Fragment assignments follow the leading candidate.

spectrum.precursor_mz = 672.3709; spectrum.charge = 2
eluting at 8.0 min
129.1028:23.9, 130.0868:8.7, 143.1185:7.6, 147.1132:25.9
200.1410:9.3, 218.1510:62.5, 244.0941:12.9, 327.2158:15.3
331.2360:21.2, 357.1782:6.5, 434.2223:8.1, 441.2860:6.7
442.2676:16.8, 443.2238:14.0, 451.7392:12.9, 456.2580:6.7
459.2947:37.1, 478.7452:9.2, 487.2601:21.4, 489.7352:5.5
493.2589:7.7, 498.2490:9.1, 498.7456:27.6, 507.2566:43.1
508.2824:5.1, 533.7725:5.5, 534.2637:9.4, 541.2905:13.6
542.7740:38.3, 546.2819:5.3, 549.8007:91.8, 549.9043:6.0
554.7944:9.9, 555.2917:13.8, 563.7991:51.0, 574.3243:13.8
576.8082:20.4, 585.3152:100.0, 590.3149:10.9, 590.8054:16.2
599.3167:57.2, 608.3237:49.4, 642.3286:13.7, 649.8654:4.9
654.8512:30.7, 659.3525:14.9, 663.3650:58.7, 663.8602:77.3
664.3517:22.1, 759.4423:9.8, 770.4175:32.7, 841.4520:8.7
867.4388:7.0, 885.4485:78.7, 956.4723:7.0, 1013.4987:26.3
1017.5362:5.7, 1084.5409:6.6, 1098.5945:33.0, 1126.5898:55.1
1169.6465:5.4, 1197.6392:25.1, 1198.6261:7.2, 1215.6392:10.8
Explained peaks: 129.1028 y1-H2O+, 130.0868 y1-NH3+, 143.1185 a2+, 147.1132 y1+, 200.1410 y2-H2O+, 218.1510 y2+, 244.0941 internal DQ, 327.2158 b3+, 331.2360 y3+, 357.1782 internal DQI, 434.2223 b8-H2O++, 441.2860 y4-H2O+, 442.2676 y4-NH3+, 443.2238 b8++, 456.2580 b4+, 459.2947 y4+, 498.2490 b9-H2O++, 498.7456 b9-NH3++, 507.2566 b9++, 554.7944 b10-H2O++, 555.2917 b10-NH3++, 563.7991 b10++, 574.3243 y5+, 590.3149 b11-H2O++, 590.8054 b11-NH3++, 599.3167 b11++, 642.3286 b6+, 663.3650 parent-H2O++, 663.8602 parent-NH3++, 759.4423 y7+, 770.4175 b7+, 867.4388 b8-H2O+, 885.4485 b8+, 1013.4987 b9+, 1017.5362 y9+, 1098.5945 a10+, 1126.5898 b10+, 1197.6392 b11+
Proposed peptide: GLREEGKDQIAK (confident, 99%)
Mods: none; Theoretical neutral mass: 1342.7205 Da; Matched intensity: 65%; Taxon: Methanococcus maripaludis

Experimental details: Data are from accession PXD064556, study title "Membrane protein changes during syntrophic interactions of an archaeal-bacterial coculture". Species in the dataset: Nitratidesulfovibrio vulgaris str. Hildenborough and Methanococcus maripaludis S2. The digesting enzyme was trypsin. Measured on Orbitrap Exploris 480 (HCD).